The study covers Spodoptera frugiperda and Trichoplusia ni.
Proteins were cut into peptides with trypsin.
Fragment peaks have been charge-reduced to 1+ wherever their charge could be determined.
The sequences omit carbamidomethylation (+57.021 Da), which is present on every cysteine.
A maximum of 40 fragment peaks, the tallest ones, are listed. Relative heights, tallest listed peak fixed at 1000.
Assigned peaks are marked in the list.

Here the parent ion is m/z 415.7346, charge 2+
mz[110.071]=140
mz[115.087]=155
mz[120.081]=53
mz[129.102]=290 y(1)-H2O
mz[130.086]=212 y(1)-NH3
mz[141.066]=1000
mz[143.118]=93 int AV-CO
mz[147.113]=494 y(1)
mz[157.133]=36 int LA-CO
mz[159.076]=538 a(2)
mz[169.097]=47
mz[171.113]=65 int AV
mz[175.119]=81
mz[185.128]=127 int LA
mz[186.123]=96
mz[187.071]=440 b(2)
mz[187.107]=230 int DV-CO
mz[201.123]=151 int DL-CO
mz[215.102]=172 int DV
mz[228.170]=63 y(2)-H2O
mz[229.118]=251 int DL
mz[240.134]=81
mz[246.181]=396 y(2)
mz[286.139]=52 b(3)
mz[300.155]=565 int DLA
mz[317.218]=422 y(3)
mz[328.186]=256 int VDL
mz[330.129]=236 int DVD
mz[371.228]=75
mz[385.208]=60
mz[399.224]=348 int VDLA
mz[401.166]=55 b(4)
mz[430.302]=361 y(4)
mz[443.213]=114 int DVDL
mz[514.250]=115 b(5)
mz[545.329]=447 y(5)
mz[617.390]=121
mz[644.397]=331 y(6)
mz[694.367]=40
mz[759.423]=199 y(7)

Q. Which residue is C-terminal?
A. It is lysine (K).

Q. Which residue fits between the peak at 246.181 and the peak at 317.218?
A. For a gap of 71.037, the match is alanine (A), with residue mass 71.037.

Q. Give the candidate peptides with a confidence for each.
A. ADVDLAVK (prob. 85%); or ADVDIAVK (prob. 15%)

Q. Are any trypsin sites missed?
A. No site was missed.

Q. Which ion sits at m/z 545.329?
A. The ion observed at m/z 545.329 is y(5). It represents the last 5 residues (DLAVK), charge 1+.

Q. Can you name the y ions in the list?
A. y1, y2, y3, y4, y5, y6 and y7.